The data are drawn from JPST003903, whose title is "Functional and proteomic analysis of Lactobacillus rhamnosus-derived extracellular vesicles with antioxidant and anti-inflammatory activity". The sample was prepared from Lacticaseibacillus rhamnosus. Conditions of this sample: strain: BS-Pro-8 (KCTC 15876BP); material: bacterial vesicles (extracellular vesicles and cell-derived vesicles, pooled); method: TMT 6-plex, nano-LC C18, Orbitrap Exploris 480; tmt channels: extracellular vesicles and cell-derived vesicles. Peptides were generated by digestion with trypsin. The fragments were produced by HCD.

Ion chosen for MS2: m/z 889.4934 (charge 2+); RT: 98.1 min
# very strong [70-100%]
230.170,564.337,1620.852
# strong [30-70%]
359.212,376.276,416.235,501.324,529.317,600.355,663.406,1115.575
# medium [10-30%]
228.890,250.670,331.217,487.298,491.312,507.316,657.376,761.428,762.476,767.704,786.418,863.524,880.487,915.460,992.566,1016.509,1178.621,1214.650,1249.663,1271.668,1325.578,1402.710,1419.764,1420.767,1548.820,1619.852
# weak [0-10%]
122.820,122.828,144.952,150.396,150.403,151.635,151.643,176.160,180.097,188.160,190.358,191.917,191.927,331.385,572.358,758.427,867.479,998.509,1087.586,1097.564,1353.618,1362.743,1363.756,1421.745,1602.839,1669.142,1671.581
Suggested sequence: (+229.16)-EGIAGEETVVGMK(+229.16) (0.99)
PTMs: a TMT 6/10/11-plex tag on the N-terminus and a TMT 6/10/11-plex tag on K13
Formula: C71[13C]8H134N16[15N]2O25S
Theoretical neutral mass: 1776.9697 Da
Precursor mass error: +1.4 ppm
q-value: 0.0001
Observed mass: 1776.972 Da
Residues whose order the peaks leave open: none
Fragment matches: 376.276 is y1 | 507.316 is y2 | 564.337 is y3 | 663.406 is y4 | 762.476 is y5 | 863.524 is y6 | 992.566 is y7 | 1178.621 is y9 | 1249.663 is y10 | 1362.743 is y11 | 1419.764 is y12 | 359.212 is b1 | 416.235 is b2 | 529.317 is b3 | 600.355 is b4 | 657.376 is b5 | 786.418 is b6 | 915.460 is b7 | 1016.509 is b8 | 1115.575 is b9 | 1214.650 is b10 | 1271.668 is b11 | 1402.710 is b12 | 1097.564 is b9-H2O | 331.217 is a1 | 501.324 is a3 | 572.358 is a4 | 758.427 is a6 | 1087.586 is a9 | 880.487 is p-H2O^2 | 230.170 is tag ion | 1363.756 is y11 13C | 1420.767 is y12 13C